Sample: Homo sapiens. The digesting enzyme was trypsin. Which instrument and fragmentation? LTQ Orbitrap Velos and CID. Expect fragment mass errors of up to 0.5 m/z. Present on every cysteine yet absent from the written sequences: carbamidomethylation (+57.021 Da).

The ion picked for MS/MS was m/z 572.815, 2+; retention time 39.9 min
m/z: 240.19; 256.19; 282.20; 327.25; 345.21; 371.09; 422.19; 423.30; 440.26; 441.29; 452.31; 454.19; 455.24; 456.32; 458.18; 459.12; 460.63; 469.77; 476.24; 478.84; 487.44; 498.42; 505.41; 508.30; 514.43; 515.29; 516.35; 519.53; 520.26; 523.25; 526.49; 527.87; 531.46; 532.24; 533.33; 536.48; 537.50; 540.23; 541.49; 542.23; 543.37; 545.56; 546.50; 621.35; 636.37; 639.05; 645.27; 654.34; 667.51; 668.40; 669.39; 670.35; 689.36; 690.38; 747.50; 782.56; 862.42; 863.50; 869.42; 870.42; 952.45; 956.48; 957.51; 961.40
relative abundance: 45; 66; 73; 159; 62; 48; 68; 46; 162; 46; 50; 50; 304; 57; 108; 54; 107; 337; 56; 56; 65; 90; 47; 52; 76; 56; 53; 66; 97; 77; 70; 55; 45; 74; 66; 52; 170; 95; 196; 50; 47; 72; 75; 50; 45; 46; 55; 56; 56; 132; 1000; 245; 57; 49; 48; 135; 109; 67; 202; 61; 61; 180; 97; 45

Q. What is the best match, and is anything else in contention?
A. TSSSITLQAAR(+10) [firm, 99%]

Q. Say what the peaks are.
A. y6 at 669.39, y9-H2O++ at 469.77, y4 at 455.24, y6 iso1 at 670.35, y8 at 869.42, y9 at 956.48, y3 at 327.25, y7 at 782.56, b5-H2O at 458.18, y9 iso1 at 957.51, y2 at 256.19, b4-H2O at 345.21, y8 iso1 at 870.42, y4 iso1 at 456.32, b5 at 476.24